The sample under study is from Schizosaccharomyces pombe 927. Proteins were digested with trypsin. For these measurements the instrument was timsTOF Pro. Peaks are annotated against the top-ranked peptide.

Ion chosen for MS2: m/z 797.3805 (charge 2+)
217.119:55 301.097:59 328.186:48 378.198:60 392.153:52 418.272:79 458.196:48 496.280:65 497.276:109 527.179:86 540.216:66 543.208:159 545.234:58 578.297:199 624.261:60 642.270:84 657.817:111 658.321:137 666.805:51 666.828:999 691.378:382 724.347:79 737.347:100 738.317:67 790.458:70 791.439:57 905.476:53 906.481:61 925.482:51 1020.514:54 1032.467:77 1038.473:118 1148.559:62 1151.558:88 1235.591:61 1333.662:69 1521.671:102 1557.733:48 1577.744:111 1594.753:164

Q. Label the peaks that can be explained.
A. 418.272 y4+, 578.297 y5+ +C[+57.0215], 691.378 y6+ +L, 790.458 y7+ +V, 905.476 y8+ +D, 1148.559 y10+ +EN, 1235.591 y11+ +S, 666.828 y12++ +P, 657.817 y12-H2O++, 658.321 y12-NH3++, 328.186 internal DVL, 543.208 internal PSEND, 642.270 internal PSENDV, 906.481 y8+ 13C

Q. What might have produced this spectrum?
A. FNPSENDVLC[+57.0215]ASLK (prob. 99%)

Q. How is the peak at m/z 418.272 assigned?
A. The m/z 418.272 peak is y4+, meaning the last 4 residues (ASLK), charge 1+.